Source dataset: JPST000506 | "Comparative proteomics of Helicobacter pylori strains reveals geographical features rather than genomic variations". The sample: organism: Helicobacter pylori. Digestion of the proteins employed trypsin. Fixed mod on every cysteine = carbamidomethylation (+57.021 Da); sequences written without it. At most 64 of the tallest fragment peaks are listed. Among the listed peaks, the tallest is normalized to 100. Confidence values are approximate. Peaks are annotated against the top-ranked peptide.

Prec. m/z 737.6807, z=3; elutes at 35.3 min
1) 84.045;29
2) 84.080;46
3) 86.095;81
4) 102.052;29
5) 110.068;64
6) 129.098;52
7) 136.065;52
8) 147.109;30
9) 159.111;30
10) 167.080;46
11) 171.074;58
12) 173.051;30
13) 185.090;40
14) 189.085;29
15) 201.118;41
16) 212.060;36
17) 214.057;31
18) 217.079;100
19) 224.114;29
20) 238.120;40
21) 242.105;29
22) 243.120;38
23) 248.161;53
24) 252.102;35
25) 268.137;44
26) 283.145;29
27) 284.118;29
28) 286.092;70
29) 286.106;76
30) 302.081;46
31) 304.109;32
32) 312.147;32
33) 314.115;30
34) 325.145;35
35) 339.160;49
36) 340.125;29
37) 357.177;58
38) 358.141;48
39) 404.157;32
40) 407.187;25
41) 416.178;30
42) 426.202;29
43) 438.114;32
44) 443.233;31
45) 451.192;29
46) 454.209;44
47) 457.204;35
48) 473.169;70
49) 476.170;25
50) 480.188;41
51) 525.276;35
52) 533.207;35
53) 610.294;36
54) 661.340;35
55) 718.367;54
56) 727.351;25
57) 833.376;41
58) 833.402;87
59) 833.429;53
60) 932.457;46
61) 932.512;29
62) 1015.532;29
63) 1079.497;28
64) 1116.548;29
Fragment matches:
y1: 147.109
y2: 248.161
y6: 661.340
y7: 718.367
y8: 833.402
y9: 932.457
y10: 1079.497
b2: 217.079
b3: 304.109
y1-H2O: 129.098
y11-CH4SO: 1116.548
b3-H2O: 286.106
a2: 189.085
int QDL: 357.177
imm Q-NH3: 84.045
imm K-NH3: 84.080
imm L/I: 86.095
Peptide: TDSTSNGPSALTM(ox)VN(deam)GGQDLTK
Probability: 0.90
Modifications: oxidation on M13 and deamidation on N15; Molecular formula: C88H147N25O39S; Precursor error: +8.8 ppm; Matched intensity: 33%; Protein match: Flagellin (HG562_03890, A0AAE7P6T1); Location: 311-332; Neutral mass: 2210.020 Da